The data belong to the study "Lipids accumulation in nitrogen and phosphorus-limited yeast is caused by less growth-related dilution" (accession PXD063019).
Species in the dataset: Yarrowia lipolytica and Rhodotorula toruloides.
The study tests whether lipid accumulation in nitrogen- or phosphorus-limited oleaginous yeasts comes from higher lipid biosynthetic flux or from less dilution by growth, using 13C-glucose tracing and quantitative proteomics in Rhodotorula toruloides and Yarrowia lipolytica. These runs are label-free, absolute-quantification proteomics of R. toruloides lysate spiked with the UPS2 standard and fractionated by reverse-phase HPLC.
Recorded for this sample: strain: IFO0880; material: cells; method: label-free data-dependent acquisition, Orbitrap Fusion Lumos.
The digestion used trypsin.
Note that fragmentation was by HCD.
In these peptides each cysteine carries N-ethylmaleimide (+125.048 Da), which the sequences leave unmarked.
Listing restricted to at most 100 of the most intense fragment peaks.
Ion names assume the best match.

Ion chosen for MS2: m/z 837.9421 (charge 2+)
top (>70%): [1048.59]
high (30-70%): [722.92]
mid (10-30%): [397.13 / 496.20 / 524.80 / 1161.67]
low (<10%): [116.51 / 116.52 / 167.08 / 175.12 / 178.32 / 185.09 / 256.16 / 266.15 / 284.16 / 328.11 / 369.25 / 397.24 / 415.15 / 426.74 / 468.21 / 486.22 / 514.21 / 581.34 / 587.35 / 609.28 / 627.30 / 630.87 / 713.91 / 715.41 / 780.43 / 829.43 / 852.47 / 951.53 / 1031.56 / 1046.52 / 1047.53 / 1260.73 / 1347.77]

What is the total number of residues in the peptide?
Peptide length = 15 residues.

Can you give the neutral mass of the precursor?
It is 1673.870 Da, since (m/z − 1.00728) × 2 gives that value.

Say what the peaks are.
- 167.08: int(PS-H2O)
- 175.12: y1
- 185.09: int(PS)
- 266.15: int(PSV-H2O)
- 284.16: int(PSV)
- 328.11: b3
- 397.13: b4-H2O
- 397.24: int(PSVI)
- 415.15: b4
- 426.74: y7^2
- 486.22: a5
- 496.20: b5-H2O
- 514.21: b5
- 524.80: y9^2
- 581.34: y10^2
- 587.35: y5
- 609.28: b6-H2O
- 627.30: b6
- 630.87: y11^2
- 713.91: y13-H2O^2
- 715.41: y6
- 722.92: y13^2
- 780.43: y14^2
- 829.43: precursor-NH3^2
- 852.47: y7
- 951.53: y8
- 1031.56: y9-NH3
- 1048.59: y9
- 1161.67: y10
- 1260.73: y11
- 1347.77: y12

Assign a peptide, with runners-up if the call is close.
DDPSVIPVHQGILER
Confidence: high
Next best: none